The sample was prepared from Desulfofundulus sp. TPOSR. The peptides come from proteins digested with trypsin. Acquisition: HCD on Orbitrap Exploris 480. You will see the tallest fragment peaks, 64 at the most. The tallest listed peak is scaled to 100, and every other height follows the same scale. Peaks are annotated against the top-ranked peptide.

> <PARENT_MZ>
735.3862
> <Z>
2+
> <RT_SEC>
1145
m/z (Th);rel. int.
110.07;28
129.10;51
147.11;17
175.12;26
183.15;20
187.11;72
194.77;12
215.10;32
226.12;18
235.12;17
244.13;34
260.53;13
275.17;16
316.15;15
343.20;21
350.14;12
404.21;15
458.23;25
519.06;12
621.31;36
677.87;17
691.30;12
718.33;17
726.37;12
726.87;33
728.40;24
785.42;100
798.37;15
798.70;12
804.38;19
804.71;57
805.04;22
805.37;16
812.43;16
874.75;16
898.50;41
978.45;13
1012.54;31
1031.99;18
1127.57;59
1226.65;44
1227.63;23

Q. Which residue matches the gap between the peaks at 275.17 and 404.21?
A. Between the peaks lies a gap of 129.04, matching glutamate (E), for which the residue mass is 129.04.

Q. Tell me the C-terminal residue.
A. Residue: lysine (K).

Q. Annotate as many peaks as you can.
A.
* 147.11 = y_1
* 275.17 = y_3
* 404.21 = y_4
* 728.40 = y_7
* 785.42 = y_8
* 898.50 = y_9
* 1012.54 = y_10
* 1127.57 = y_11
* 1226.65 = y_12
* 677.87 = y_13^2
* 244.13 = b_2
* 343.20 = b_3
* 458.23 = b_4
* 129.10 = y_1-18
* 226.12 = b_2-18
* 726.37 = prec-18^2
* 726.87 = prec-17^2
* 187.11 = internal VD-28
* 215.10 = internal VD

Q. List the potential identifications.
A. DKVDNLGPNLEGAK
Estimated probability: 99%
Other possibilities: none close

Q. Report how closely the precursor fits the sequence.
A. The theoretical m/z is 735.3834, which gives an error of +3.9 ppm.

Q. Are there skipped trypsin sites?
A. 1 missed, following K2.

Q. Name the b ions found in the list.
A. b2, b3 and b4.

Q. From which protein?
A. Uncharacterized protein (SAMN02745219_00401, A0A1M6BI42, Desulfofundulus thermosubterraneus), residues 20 to 33.